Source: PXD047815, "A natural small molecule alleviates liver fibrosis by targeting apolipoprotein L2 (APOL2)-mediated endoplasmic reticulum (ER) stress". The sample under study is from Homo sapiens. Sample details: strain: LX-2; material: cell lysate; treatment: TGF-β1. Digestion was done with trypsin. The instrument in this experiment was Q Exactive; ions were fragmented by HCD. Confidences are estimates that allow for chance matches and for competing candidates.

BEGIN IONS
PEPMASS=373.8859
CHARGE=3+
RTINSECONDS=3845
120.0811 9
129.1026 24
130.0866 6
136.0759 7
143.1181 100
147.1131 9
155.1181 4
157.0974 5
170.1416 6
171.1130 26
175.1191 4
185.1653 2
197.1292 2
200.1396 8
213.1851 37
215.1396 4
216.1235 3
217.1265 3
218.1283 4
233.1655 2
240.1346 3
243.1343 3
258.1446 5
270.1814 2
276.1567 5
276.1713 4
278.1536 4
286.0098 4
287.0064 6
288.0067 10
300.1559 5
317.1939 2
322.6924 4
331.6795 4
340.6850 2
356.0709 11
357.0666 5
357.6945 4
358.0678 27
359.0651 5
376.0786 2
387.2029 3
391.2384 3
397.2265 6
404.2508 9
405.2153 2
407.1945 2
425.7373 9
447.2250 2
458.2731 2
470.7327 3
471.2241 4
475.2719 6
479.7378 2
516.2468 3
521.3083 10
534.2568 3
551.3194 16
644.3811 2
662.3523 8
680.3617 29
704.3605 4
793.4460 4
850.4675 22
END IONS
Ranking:
* GLVGIEFKEK [almost certain, 99%]
Chemical formula: C52H86N12O15
Mass error: +2.1 ppm
Explained intensity: 62%
Bonds covered: 8 of 9
Protein: Desmoplakin (DSP, P15924)
Species: Homo sapiens
Residues whose order the peaks leave open: G1-L2
Peak assignments: 143.1181 is a2, 680.3617 is y5, 171.1130 is b2, 129.1026 is y1-H2O, 850.4675 is y7, 551.3194 is y4, 147.1131 is y1, 404.2508 is y3, 425.7373 is y7++, 120.0811 is immonium F, 662.3523 is y5-H2O, 475.2719 is y8++, 397.2265 is y6++, 130.0866 is y1-NH3, 157.0974 is int(VG), 276.1567 is y2, 258.1446 is y2-H2O, 300.1559 is int(GIE), 276.1713 is int(FK), 331.6795 is y5-H2O++, 793.4460 is y6, 215.1396 is int(IE-CO), 534.2568 is int(EFKE), 243.1343 is int(IE), 387.2029 is int(EFK-H2O), 340.6850 is y5++, 447.2250 is int(GIEF), 405.2153 is int(EFK), 270.1814 is b3